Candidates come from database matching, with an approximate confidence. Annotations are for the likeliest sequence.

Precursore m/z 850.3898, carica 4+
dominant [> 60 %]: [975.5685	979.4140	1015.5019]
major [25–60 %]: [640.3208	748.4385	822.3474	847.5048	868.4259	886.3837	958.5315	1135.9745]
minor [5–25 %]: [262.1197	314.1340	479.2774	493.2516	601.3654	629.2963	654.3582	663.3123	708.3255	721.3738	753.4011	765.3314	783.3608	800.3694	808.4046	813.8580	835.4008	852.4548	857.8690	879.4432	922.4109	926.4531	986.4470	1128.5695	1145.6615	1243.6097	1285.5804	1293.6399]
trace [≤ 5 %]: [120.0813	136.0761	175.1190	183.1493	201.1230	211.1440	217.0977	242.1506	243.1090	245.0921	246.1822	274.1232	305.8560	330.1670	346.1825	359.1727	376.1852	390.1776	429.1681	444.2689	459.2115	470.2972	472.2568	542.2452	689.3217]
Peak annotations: 175.1190 (y1 +R), 346.1825 (y4 +GGG), 493.2516 (y5 +F), 640.3208 (y6 +F), 753.4011 (y7 +L), 868.4259 (y8 +D), 1015.5019 (y9 +F), 1128.5695 (y10 +I), 1243.6097 (y11 +D), 663.3123 (b5), 800.3694 (b6 +H), 986.4470 (b8 +GE), 1285.5804 (b11 +EGL), 765.3314 (b13^2+ +EN[Deamidated]), 822.3474 (b15^2+ +GG), 857.8690 (b16^2+ +A), 886.3837 (b17^2+ +G), 979.4140 (b19^2+ +AD), 1135.9745 (b22^2+ +PTD), 243.1090 (internal GGAG), 262.1197 (internal FGG), 314.1340 (internal DPT), 330.1670 (internal TDI), 376.1852 (internal DIF), 120.0813 (imm F), 136.0761 (imm Y)
Best candidate: RIYDDHGEEGLEN[Deamidated]GGAGADPTDIFDLFFGGGR (highly likely)
Modifications: deamidation on N13
Calculated mass: 3397.5123 Da
Precursor error: +5.2 ppm
Explained intensity: 57%
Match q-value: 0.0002
From protein: DnaJ domain-containing protein (BN1205_095340, A0A125YKU7)
Protein's organism: Toxoplasma gondii
Precursor neutral mass: 3397.530 Da
Order not shown by the fragments: R1-D5, G7-E8, E9-L11, E12-N13, A18-D19, P20-T21

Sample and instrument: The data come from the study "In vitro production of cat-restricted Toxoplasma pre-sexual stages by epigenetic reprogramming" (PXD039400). Species listed for the study: Homo sapiens and Toxoplasma gondii RH. Sample conditions: strain: RH AP2XII-1 mAID / AP2XI-2 mAID; material: infected human foreskin fibroblast cells; genotype: AP2XII-1 and AP2XI-2 conditional double knockdown (auxin-inducible degron); treatment: indole-3-acetic acid (AP2 depletion); time: 48 h; medium: DMEM with 10% fetal bovine serum. Protease for the digest: trypsin. Instrument for these spectra: Q Exactive HF.